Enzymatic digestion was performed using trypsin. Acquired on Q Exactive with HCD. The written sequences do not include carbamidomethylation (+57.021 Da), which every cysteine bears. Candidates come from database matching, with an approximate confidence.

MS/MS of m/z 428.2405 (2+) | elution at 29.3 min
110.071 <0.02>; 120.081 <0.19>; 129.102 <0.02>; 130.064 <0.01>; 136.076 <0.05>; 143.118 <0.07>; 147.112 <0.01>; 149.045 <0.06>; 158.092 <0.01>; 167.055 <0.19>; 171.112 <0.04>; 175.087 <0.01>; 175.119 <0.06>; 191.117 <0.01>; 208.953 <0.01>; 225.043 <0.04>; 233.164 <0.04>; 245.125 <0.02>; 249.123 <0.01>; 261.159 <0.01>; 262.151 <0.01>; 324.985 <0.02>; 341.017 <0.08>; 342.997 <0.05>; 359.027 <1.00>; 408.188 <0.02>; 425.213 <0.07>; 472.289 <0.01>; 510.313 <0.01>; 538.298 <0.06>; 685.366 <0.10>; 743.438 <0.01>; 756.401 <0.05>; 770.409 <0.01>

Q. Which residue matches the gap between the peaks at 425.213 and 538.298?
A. It works out to 113.085, which fits leucine or isoleucine (L/I) (residue mass 113.084).

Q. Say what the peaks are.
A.
120.081  immonium F
136.076  immonium Y
143.118  a2
158.092  y1-NH3
171.112  b2
175.119  y1
245.125  y2-NH3
262.151  y2
408.188  y3-NH3
425.213  y3
538.298  y4
685.366  y5
756.401  y6

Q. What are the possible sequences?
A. VAFIYSR
Confidence: 99%

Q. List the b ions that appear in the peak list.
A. b2.

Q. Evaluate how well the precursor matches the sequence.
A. Theoretical m/z 428.2398; mass error +1.6 ppm.